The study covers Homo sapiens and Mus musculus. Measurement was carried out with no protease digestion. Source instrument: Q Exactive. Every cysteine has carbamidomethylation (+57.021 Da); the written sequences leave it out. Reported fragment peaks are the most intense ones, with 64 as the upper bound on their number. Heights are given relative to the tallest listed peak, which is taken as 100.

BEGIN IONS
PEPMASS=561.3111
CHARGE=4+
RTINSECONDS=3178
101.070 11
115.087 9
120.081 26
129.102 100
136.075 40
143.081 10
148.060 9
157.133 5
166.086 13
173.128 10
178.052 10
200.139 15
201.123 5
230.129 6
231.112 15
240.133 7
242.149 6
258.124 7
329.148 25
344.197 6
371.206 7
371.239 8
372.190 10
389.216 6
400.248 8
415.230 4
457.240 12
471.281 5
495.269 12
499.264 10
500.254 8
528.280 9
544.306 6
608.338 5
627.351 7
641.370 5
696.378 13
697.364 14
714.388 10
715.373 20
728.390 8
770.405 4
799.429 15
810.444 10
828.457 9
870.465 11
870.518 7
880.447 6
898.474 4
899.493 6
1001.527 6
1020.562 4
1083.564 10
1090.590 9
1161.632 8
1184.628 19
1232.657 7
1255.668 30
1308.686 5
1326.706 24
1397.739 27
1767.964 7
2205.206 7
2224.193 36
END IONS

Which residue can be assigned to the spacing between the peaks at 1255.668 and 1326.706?
Gap 71.038: alanine (A), residue mass 71.037.

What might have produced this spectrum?
QFLQKSLAAATGKQELAKYF
How sure: secure
Alternatives: none found

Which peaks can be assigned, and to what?
101.070 -> a1, 115.087 -> AA-CO internal, 120.081 -> imm(F), 136.075 -> imm(Y), 143.081 -> AA internal, 166.086 -> y1, 173.128 -> SL-CO internal, 200.139 -> AK internal, 201.123 -> SL internal, 242.149 -> LQ internal, 258.124 -> b2-H2O, 329.148 -> y2, 371.206 -> b3-H2O, 372.190 -> b3-NH3, 389.216 -> b3, 415.230 -> TGKQ internal, 457.240 -> y3, 499.264 -> b4-H2O, 500.254 -> b4-NH3, 528.280 -> y4, 627.351 -> b5-H2O, 641.370 -> y5, 714.388 -> b6-H2O, 715.373 -> b6-NH3, 728.390 -> b14-NH3++, 770.405 -> y6, 799.429 -> y15++, 828.457 -> b7-NH3, 880.447 -> y7-H2O, 898.474 -> y7, 899.493 -> b8-NH3, 1083.564 -> y9, 1184.628 -> y10, 1255.668 -> y11, 1308.686 -> y12-H2O, 1326.706 -> y12, 1397.739 -> y13, 1767.964 -> b17-H2O

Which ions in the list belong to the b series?
b3.